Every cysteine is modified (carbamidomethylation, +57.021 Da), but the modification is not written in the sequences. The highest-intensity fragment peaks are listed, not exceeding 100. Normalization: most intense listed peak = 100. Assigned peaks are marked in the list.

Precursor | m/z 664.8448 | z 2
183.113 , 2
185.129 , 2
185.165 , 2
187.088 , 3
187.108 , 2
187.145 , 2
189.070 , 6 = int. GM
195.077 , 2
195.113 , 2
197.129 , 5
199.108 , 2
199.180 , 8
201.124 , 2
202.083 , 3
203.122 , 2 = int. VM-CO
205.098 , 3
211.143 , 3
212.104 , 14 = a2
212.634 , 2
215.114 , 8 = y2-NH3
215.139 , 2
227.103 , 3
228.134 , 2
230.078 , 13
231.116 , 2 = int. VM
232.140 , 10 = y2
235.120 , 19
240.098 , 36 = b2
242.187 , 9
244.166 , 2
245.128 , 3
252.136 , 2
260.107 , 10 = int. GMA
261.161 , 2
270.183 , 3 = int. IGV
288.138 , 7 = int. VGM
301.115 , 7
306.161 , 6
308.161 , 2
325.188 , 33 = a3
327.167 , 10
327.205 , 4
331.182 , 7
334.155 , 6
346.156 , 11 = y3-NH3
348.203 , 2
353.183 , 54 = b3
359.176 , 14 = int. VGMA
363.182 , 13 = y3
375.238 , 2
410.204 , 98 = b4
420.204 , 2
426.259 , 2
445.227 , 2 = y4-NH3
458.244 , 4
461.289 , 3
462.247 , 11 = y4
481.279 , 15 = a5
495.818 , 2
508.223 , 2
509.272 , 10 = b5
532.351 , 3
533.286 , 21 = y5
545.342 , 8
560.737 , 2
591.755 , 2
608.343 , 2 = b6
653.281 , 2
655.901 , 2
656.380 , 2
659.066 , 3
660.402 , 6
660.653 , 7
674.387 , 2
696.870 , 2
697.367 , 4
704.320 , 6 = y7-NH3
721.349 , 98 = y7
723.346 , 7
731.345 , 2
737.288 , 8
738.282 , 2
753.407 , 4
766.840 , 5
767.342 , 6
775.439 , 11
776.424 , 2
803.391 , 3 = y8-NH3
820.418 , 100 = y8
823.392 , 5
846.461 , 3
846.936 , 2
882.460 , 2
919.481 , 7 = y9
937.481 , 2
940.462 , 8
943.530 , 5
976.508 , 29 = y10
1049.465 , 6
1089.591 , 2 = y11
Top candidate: (pyro)-QQIGVVGMAVMGR (firm, 99%)
Elemental formula: C56H97N17O16S2
Error: +0.7 ppm

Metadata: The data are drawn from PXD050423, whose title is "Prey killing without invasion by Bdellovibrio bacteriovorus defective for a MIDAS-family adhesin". Conditions of this sample: organism: Escherichia coli prey with Bdellovibrio bacteriovorus predator; strain: B. bacteriovorus HD100 Δbd0875 on E. coli S17-1; material: empty bdelloplasts enriched by Percoll gradient; genotype: predator deletion of bd0875 (MIDAS adhesin). The digesting enzyme was trypsin. Fragmentation was carried out by HCD, with Q Exactive as the instrument.